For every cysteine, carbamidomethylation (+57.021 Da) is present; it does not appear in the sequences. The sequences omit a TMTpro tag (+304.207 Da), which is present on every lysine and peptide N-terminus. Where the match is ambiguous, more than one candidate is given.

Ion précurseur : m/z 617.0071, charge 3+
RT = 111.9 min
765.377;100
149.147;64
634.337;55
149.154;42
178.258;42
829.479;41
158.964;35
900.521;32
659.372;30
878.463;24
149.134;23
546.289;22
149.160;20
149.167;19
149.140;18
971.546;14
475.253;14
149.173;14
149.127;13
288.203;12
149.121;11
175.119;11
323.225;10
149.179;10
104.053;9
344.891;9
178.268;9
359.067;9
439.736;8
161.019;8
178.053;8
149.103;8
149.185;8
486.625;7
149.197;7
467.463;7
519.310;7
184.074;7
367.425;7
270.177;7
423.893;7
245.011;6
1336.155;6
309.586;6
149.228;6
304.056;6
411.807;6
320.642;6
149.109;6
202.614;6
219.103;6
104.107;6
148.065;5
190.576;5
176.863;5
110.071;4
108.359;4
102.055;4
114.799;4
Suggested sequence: VDDMLAAGLLEELR [very strong]
Modifications: only the fixed ones
Chemical formula: C74[13C]7H138N18[15N]2O26S
Mass error: +0.4 ppm
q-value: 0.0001
Observed mass: 1847.999 Da
Annotated peaks:
- 102.055: imm E
- 104.053: imm M
- 175.119: y1
- 288.203: y2
- 519.310: b2
- 546.289: y4
- 634.337: b3
- 659.372: y5
- 765.377: b4
- 829.479: y7
- 878.463: b5
- 900.521: y8
- 971.546: y9

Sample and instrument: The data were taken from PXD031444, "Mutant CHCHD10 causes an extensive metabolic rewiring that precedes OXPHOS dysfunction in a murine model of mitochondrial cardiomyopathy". Material from Mus musculus was analysed. Recorded for this sample: material: heart. Proteins were digested with trypsin. Mass spectrometer Orbitrap Fusion Lumos, fragmentation HCD.